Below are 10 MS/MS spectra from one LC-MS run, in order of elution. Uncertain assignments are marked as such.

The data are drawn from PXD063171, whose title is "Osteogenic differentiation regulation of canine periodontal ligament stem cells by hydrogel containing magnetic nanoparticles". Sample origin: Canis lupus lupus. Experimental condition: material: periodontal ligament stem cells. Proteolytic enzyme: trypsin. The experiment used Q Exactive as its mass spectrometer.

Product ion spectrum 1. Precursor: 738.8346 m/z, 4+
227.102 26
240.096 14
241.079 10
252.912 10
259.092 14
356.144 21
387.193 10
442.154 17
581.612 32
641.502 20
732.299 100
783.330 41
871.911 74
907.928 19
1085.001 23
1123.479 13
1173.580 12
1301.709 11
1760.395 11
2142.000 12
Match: unassigned
Measured neutral mass: 2951.309 Da

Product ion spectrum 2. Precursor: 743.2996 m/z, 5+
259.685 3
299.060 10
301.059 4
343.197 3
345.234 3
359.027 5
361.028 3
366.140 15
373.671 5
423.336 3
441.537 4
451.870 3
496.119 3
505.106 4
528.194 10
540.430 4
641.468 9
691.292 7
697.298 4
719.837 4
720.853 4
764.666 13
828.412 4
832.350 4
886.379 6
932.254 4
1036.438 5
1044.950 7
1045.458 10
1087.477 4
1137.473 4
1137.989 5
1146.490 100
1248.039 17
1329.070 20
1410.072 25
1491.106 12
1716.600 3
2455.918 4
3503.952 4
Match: unknown
Measured neutral mass: 3711.462 Da

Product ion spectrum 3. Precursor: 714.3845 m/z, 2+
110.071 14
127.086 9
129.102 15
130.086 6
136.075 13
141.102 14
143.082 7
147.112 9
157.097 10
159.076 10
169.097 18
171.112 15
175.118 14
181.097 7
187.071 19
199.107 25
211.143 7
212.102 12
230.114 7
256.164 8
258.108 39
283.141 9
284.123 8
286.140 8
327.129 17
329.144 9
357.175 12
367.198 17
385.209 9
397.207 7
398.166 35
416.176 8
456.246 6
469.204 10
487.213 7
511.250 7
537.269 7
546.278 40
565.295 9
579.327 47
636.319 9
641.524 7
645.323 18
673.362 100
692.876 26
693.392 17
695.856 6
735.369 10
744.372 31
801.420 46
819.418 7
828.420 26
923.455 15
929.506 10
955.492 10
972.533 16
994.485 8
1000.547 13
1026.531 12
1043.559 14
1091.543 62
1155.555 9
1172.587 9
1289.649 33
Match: none found
Measured neutral mass: 1426.754 Da
Seems to contain ions of: ADAASAPAPTPTPAGDATPPTHK [z=3] - y1 147.112, b2 187.071, b3 258.108, b4 329.144, b5 416.176, b6 487.213, y5 579.327, y9 923.455, y11 1091.543, y13 1289.649

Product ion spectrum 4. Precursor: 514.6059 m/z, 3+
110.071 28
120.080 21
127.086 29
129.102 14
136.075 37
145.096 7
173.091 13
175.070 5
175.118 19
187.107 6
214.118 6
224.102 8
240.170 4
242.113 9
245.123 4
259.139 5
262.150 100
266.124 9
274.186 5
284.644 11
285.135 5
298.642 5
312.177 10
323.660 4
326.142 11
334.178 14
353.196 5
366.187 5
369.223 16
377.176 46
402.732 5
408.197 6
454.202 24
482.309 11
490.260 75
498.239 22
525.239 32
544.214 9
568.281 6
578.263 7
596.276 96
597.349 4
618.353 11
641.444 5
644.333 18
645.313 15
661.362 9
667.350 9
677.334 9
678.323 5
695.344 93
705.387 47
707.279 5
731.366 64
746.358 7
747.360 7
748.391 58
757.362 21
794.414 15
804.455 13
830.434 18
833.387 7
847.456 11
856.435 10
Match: no peptide assigned
Measured neutral mass: 1540.796 Da
Seems to contain ions of: HFDGSYSTFGEHR [z=3] - y1 175.118, b2 285.135, y2 312.177, y4 498.239, b5 544.214, y5 645.313, b6 707.279, y6 746.358, y7 833.387

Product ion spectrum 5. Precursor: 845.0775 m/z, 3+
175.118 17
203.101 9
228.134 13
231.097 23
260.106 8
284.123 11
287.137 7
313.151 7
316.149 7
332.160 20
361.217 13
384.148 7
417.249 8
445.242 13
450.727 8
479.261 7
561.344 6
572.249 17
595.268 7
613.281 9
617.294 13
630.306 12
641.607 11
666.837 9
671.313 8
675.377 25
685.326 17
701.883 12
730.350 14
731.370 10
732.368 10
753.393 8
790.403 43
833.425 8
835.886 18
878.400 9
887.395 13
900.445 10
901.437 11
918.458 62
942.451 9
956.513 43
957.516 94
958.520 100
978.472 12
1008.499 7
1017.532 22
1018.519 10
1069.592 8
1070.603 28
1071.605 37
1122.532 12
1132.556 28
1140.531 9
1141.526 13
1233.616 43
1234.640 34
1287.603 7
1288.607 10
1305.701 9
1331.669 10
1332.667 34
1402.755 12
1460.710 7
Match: unknown
Measured neutral mass: 2532.211 Da

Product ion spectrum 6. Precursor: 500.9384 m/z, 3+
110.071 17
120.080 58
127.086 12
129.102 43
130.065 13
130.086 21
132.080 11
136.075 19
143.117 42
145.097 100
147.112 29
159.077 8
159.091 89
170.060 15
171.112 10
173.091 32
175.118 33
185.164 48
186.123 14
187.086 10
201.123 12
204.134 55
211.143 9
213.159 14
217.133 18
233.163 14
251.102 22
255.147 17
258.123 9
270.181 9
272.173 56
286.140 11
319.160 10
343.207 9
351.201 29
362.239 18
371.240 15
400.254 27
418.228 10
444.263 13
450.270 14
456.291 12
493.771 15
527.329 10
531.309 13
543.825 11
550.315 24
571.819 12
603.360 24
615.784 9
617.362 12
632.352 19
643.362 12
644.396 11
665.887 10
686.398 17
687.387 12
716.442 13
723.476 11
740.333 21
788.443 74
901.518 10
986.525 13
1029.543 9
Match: not identified
Measured neutral mass: 1499.793 Da
Seems to contain ions of: ADVLFIAPR [z=2] - y1 175.118, y2 272.173, b3 286.140, y3 343.207, y4 456.291, y5 603.360, y6 716.442

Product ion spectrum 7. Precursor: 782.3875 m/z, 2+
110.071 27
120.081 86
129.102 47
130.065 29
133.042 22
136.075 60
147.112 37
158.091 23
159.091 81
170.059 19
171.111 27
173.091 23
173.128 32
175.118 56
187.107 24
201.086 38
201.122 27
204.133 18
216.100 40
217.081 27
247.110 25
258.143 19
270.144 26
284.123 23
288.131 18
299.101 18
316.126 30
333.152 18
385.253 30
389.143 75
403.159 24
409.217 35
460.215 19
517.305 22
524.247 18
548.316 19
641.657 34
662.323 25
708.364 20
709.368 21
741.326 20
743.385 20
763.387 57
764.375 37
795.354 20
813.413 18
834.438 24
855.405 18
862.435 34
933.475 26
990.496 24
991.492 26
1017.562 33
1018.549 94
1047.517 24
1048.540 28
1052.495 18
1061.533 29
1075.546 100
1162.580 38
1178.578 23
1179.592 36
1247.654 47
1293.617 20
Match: WESLNAVTSNWQK at M+1
Reliability: 90%
Modified residues: none; Elemental formula: C70H103N19O22; Measured neutral mass: 1562.760 Da (M+1 peak)
Peak labels:
129.102,y1-H2O
147.112,y1
159.091,imm(W)
258.143,y2-NH3
288.131,a2
316.126,b2
403.159,b3
662.323,y5
862.435,y7
933.475,y8
1047.517,y9

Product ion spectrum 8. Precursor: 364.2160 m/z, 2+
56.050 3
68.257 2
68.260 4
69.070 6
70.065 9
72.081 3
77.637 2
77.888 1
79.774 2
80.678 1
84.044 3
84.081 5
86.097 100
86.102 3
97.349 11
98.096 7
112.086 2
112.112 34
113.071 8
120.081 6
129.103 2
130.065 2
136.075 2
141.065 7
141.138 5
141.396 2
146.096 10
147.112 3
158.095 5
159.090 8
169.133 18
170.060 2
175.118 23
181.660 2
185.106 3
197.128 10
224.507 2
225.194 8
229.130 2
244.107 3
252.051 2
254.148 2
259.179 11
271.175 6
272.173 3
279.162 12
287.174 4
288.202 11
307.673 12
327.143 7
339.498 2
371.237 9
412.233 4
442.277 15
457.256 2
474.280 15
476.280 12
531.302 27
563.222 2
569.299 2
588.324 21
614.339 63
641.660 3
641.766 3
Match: unknown
Measured neutral mass: 726.417 Da

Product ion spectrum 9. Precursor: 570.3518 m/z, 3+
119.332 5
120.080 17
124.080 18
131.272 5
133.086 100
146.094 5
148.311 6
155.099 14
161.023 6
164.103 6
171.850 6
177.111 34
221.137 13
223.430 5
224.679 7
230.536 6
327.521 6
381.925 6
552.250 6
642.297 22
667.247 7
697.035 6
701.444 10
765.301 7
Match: no confident match
Measured neutral mass: 1708.034 Da

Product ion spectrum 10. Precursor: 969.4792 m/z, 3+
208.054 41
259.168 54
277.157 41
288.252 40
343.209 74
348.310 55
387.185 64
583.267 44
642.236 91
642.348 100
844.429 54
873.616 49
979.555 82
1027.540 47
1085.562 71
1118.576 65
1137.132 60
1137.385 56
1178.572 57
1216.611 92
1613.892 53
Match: unassigned
Measured neutral mass: 2905.416 Da